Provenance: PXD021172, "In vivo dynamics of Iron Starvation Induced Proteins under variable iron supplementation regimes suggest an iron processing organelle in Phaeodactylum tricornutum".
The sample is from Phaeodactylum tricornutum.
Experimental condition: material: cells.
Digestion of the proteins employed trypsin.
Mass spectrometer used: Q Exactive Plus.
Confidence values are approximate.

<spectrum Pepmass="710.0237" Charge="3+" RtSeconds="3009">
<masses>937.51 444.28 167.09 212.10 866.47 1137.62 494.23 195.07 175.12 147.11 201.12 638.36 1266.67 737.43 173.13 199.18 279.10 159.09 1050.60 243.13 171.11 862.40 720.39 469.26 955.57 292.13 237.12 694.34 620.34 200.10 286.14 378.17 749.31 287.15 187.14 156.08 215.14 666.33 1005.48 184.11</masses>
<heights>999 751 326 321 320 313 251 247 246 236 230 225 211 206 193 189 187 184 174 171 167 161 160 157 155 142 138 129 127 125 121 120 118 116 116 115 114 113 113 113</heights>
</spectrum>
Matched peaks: {"147.11": "y1 +K", "444.28": "y4 +PSI", "638.36": "y5 +H(cam)", "737.43": "y6 +V", "866.47": "y7 +E", "937.51": "y8 +A", "469.26": "y8++", "1050.60": "y9 +I", "1137.62": "y10 +S", "1266.67": "y11 +E", "212.10": "b2 +NP", "749.31": "b7", "862.40": "b8 +L", "620.34": "y5-H2O", "195.07": "b2-NH3", "184.11": "a2", "171.11": "internal GL", "173.13": "internal SI-CO", "201.12": "internal SI", "215.14": "internal LE-CO", "243.13": "internal LE", "279.10": "internal YD", "286.14": "internal DGL", "494.23": "internal AEVH(cam)"}
Possible identities:
1) NPTTYDGLESIAEVH(cam)PSIK - 90%
Mods: carbamidomethylation on H15; Theoretical neutral mass: 2127.0484 Da; Precursor error: +0.4 ppm; Cleavages seen: 11 of 18; Protein's organism: Phaeodactylum tricornutum